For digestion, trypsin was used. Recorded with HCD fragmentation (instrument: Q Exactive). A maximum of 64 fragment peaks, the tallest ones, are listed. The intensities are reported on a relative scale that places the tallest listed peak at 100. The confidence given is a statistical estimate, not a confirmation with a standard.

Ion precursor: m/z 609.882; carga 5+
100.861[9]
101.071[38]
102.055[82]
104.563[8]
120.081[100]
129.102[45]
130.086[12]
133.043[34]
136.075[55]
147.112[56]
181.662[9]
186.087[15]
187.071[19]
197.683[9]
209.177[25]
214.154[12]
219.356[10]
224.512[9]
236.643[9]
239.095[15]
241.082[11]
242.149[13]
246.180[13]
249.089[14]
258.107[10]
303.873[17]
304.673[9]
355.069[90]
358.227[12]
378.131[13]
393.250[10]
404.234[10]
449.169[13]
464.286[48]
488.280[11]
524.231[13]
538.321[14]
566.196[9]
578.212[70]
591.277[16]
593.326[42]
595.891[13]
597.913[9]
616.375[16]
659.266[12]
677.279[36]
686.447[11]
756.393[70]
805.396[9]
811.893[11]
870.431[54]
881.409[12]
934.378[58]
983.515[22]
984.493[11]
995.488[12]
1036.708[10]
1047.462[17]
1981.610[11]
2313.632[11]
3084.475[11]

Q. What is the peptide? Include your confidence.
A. M[Oxidation]TEAEVEQLLAGQEDANGC[Carbamidomethyl]INYEAFVK
Confidence in the match: confident, 99%

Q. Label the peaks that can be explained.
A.
imm(F): 120.081
imm(E): 102.055
y6: 756.393
b5: 578.212
b8: 934.378
y1: 147.112
imm(Y): 136.075
y7: 870.431
y4: 464.286
y1-18: 129.102
y5: 593.326
imm(Q): 101.071
b6: 677.279
imm(C(cam)): 133.043
y8: 983.515
int(DA): 187.071
b9: 1047.462
int(GQ): 186.087
b2: 249.089
b3: 378.131
y2: 246.180
b4: 449.169
int(QL): 242.149
y1-17: 130.086
int(QL-28): 214.154
b6-18: 659.266
y3: 393.250
int(EQ): 258.107

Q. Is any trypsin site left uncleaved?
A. The peptide contains none.